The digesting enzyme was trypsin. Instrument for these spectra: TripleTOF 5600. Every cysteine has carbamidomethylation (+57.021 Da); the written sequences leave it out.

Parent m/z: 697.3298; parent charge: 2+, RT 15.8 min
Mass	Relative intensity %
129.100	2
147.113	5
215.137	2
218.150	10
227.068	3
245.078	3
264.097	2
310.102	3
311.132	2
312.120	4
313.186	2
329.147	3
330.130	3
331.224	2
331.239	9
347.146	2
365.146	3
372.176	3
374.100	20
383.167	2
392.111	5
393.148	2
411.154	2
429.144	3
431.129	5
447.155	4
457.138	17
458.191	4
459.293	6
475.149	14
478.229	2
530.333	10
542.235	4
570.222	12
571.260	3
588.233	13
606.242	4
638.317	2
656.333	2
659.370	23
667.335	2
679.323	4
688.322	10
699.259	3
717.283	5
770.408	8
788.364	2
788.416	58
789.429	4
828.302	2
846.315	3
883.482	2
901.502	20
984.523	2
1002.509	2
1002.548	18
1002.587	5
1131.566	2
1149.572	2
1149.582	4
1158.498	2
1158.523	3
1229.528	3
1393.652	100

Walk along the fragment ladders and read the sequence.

The 2+ precursor at m/z 697.3298 corresponds to a neutral mass of 1392.645 Da.

y ions, from the C-terminus, starting at water plus a proton (19.018):
y1 147.113: +128.095 = K
y2 218.150: +71.037 = A
y3 331.239: +113.089 = L/I
y4 459.293: +128.054 = Q
y5 530.333: +71.040 = A
y6 659.370: +129.037 = E
y7 788.416: +129.046 = E
y8 901.502: +113.086 = L/I
y9 1002.548: +101.046 = T
y10 1149.582: +147.034 = M(+15.99)
From the final y ion to the full peptide (MH+): 244.07 = maybe D + E, or M(+15.99) + P; order not shown

Series: b; read from: N-terminus; start: a proton (1.007):
b2 245.078: +244.071 = maybe D + E, or M(+15.99) + P; order not shown
b3 392.111: +147.033 = M(+15.99)
b5 606.242: +214.131 = maybe L/I + T; order not shown

Reading, N- to C-terminus: [gap 244.071]M[+15.9949]TLEEAQLAK (unresolved stretches are given as masses). Read L as L or I.

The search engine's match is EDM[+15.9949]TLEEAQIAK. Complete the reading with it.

244.071 Da is ED, whose residues add up to 244.070.
Total: 1392.644 Da calculated, 1392.645 Da from the precursor.

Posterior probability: 99%
Matched peaks: 129.100 y(1)-H2O; 147.113 y(1); 215.137 internal TL; 218.150 y(2); 227.068 b(2)-H2O; 245.078 b(2); 311.132 internal EAQ-H2O; 312.120 internal EEA-H2O; 313.186 internal AQI; 329.147 internal EAQ; 330.130 internal EEA; 331.239 y(3); 372.176 internal LEE; 374.100 b(3)-H2O; 392.111 b(3); 458.191 internal EEAQ; 459.293 y(4); 475.149 b(4)-H2O; 530.333 y(5); 588.233 b(5)-H2O; 606.242 b(5); 659.370 y(6); 688.322 parent-H2O^2; 717.283 b(6)-H2O; 770.408 y(7)-H2O; 788.416 y(7); 789.429 y(7) isotope; 846.315 b(7)-H2O; 883.482 y(8)-H2O; 901.502 y(8); 984.523 y(9)-H2O; 1002.548 y(9); 1131.566 y(10)-H2O; 1149.582 y(10); 1158.498 b(10)-H2O; 1229.528 b(11)-H2O; 1393.652 parent